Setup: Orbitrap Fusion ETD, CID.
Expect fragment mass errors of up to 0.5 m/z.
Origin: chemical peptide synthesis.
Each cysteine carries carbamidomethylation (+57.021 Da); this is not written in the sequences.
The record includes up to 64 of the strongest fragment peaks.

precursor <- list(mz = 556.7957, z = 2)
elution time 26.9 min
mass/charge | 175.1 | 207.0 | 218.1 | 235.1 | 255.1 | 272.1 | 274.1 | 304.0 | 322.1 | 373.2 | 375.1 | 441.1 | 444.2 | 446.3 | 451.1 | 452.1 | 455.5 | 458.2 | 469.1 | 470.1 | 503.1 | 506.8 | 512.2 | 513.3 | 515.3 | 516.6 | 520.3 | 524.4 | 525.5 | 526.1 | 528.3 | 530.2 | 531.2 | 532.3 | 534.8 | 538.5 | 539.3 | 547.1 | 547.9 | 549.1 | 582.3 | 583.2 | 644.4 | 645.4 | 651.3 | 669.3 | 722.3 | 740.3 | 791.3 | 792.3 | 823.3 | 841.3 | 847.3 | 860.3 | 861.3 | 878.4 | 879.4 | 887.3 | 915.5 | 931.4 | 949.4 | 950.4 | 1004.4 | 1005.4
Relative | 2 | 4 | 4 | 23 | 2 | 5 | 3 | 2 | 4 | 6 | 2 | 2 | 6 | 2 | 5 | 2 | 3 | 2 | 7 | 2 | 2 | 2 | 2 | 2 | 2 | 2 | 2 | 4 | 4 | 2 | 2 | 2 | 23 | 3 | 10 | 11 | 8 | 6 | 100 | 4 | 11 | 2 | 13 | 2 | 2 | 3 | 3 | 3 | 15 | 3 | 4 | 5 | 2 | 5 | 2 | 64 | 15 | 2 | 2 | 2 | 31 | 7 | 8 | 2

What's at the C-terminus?
Arginine, written R.

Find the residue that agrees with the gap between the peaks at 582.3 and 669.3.
The observed gap, 87.0, agrees with the residue mass of serine (S), 87.0.

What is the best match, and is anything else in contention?
* (+26.02)-HASFLSATPR (probable)

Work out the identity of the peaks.
ion	m/z
y1	175.1
a2	207.0
b2	235.1
y2	272.1
b3	322.1
y3	373.2
y4	444.2
b4-18	451.1
b4	469.1
b4 iso1	470.1
y5	531.2
y5 iso1	532.3
precursor-18^2+	547.9
b5	582.3
b5 iso1	583.2
y6	644.4
y6 iso1	645.4
b6-18	651.3
b6	669.3
b7-18	722.3
b7	740.3
y7	791.3
y7 iso1	792.3
b8-18	823.3
b8	841.3
y8-18	860.3
y8	878.4
y8 iso1	879.4
y9-18	931.4
y9	949.4
y9 iso1	950.4

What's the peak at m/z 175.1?
m/z 175.1 represents y1, namely the last residue (R), charge 1+.

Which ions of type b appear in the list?
b2, b3, b4, b5, b6, b7 and b8.

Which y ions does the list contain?
y1, y2, y3, y4, y5, y6, y7, y8 and y9.